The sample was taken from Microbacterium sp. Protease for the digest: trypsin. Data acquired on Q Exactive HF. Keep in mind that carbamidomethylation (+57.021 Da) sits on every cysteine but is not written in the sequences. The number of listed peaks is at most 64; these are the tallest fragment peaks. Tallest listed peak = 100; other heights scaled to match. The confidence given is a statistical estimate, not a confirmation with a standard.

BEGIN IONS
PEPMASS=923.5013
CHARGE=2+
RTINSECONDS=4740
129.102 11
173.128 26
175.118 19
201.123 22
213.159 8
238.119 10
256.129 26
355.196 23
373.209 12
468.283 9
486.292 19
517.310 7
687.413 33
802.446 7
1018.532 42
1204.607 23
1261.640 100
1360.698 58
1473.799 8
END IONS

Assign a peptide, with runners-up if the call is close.
ATTVLVGSVTDDGISALAR, almost certain, 99%

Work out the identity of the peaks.
1261.640: y13
1360.698: y14
1018.532: y10
687.413: y7
173.128: int(TV-CO)
256.129: b3-H2O
355.196: b4-H2O
1204.607: y12
201.123: int(TV)
175.118: y1
486.292: b5
373.209: b4
468.283: b5-H2O
213.159: int(VL)
1473.799: y15
517.310: y5
802.446: y8

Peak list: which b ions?
b4 and b5.

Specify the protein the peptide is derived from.
DUF58 domain-containing protein (NMQ05_11325, A0ACD4B2U5, Microbacterium maritypicum), residues 357 to 375; number of other genes with the same peptide: 2.

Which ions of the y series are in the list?
y1, y5, y7, y8, y10, y12, y13, y14 and y15.